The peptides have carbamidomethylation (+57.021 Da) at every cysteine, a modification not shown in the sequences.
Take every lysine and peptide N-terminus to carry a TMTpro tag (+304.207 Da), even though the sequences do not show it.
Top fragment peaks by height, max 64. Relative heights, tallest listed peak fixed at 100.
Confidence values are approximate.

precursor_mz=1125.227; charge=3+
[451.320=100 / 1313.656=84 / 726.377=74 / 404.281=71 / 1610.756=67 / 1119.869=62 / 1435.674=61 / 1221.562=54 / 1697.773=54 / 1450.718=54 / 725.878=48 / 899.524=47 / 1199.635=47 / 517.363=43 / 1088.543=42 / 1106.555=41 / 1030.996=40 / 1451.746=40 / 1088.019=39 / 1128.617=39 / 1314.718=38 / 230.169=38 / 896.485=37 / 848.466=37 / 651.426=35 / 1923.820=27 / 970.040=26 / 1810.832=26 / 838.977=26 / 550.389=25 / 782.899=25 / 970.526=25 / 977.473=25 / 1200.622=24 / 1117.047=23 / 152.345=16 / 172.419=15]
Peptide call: not identified
Precursor neutral mass: 3372.659 Da

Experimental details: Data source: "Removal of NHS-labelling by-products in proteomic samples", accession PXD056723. Species listed for the study: Homo sapiens and Bos taurus. Recorded for this sample: strain: Expi293; material: cell line tryptic peptides; treatment: Tris quench. Proteins were cut into peptides with trypsin. Fragmentation was carried out by HCD, with Orbitrap Ascend as the instrument.